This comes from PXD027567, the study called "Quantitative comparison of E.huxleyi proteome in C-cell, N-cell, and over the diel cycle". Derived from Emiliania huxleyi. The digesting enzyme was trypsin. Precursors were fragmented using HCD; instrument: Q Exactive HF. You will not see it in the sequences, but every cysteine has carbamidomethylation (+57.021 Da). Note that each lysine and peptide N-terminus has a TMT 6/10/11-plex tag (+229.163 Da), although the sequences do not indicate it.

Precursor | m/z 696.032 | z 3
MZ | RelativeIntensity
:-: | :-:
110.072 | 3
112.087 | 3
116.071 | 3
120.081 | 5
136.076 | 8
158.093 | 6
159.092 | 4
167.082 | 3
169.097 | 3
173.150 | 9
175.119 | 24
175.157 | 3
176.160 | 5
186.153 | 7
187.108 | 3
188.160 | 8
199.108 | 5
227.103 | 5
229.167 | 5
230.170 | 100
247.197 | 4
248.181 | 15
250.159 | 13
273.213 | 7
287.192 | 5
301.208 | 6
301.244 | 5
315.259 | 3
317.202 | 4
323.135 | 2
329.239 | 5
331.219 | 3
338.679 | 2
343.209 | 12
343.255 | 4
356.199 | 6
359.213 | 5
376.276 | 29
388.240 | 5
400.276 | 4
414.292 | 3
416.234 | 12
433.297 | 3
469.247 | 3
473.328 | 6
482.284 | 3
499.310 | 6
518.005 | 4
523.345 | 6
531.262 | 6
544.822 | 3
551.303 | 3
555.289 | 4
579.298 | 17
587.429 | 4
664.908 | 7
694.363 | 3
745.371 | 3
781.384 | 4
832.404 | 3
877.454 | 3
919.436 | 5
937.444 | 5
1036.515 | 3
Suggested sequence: GEYPSSSVLPEPDRPAR
Confidence: confident
Formula: C88[13C]4H145N24[15N]O30
Calculated mass: 2085.0694 Da
Matched intensity: 52%
Backbone bonds with an ion: 10 of 16
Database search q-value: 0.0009
Protein match: Gelsolin with villin headpeace (EMIHUDRAFT_417468, R1DUQ5)
Residues: 598-614
Protein's organism: Emiliania huxleyi
Measured neutral mass: 2085.074 Da
Residues whose order the peaks leave open: P4-S7, P10-E11, P12-D13, P15-A16
Ions assigned:
- 112.087: R-NH3 immonium
- 136.076: Y immonium
- 158.093: y1-NH3
- 175.119: y1
- 230.170: cleaved tag
- 250.159: y4^2
- 287.192: b1
- 343.209: y3
- 356.199: y6^2
- 388.240: a2
- 416.234: b2
- 469.247: y8^2
- 482.284: y4-NH3
- 499.310: y4
- 551.303: a3
- 579.298: b3
- 694.363: y6-NH3
- 745.371: b5-H2O
- 832.404: b6-H2O
- 919.436: b7-H2O
- 937.444: b7
- 1036.515: b8